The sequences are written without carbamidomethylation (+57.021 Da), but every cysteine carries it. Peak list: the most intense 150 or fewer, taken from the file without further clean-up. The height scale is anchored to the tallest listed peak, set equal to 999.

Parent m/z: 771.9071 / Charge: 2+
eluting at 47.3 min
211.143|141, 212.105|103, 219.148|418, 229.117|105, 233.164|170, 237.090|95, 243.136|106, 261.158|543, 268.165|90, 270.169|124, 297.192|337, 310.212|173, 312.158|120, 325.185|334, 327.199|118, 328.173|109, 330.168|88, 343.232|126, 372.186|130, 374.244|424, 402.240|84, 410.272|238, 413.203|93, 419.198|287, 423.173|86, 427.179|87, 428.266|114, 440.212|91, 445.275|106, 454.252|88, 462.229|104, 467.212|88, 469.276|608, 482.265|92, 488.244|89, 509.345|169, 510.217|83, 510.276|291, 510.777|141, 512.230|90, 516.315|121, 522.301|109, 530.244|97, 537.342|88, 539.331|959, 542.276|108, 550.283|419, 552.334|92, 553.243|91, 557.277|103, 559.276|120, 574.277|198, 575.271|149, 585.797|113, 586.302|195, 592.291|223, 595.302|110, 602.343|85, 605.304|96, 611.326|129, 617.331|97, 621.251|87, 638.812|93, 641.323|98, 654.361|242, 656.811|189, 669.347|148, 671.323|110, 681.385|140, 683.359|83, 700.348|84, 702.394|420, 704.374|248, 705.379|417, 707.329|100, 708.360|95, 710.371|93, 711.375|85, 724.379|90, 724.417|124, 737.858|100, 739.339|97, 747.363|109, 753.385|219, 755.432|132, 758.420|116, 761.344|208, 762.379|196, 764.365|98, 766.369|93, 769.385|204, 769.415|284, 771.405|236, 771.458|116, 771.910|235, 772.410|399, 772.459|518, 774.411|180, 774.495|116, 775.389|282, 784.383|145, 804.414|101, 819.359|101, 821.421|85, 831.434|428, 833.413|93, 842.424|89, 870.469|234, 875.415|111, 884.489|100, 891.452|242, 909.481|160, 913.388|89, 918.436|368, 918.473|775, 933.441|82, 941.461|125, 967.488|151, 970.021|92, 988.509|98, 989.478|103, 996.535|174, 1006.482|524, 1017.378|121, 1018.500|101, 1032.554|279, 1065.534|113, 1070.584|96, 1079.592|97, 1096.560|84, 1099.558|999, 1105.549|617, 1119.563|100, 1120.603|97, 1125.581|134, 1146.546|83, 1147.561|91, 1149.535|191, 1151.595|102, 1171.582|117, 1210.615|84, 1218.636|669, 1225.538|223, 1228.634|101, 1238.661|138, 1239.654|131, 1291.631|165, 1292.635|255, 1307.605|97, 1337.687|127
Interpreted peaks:
212.105,b3
297.192,a4
325.185,b4
509.345,a6
537.342,b6
559.276,y5-NH3
771.910,prec++
772.410,prec++ 13C
804.414,y7
891.452,y8
1006.482,y9
1105.549,y10
1218.636,y11
Best match: GPGIIVDSDLSNSIR, high
Formula: C65H111N19O24
Theoretical neutral mass: 1541.8049 Da
Share of listed intensity explained: 14%
Backbone bonds with an ion: 6 of 14
Measured neutral mass: 1541.800 Da

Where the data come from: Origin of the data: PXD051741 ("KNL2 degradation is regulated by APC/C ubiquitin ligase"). Organism(s): Arabidopsis thaliana. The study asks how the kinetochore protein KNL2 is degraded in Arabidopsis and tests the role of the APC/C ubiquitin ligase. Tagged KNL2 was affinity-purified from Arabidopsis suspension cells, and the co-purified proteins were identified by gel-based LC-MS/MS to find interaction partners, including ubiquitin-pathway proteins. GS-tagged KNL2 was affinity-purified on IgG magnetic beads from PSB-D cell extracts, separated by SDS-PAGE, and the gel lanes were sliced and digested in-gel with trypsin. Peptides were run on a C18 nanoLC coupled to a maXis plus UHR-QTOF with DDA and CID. Conditions of this sample: extract: IgG bead affinity purification, in-gel tryptic digest. Enzyme: trypsin. Measured on maXis.